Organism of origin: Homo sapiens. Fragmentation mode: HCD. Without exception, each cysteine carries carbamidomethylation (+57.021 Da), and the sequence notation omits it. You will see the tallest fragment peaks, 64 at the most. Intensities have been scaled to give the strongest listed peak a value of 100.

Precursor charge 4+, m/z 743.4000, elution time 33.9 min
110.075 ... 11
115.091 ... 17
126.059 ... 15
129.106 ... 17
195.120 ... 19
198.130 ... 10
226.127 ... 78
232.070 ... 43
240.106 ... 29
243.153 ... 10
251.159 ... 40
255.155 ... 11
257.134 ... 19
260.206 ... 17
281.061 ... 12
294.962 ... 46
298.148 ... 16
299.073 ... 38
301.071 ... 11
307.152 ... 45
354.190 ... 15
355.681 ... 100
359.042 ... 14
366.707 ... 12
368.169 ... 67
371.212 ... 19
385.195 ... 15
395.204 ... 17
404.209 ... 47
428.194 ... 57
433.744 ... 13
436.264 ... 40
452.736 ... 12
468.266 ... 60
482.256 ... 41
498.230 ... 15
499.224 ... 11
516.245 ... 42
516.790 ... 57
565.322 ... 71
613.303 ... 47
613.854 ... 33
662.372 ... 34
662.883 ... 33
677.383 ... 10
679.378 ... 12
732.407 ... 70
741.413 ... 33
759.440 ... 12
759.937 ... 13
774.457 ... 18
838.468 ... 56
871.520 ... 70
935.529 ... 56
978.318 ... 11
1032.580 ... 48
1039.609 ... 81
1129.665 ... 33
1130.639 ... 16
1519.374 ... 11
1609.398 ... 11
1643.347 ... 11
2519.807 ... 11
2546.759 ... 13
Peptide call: GKLTQSKQQQMPPPPPPPPPPPPAGGTGGK via the M+1 peak
Match confidence: 50%
Observed mass: 2969.571 Da (M+1 peak)
Interpreted peaks: none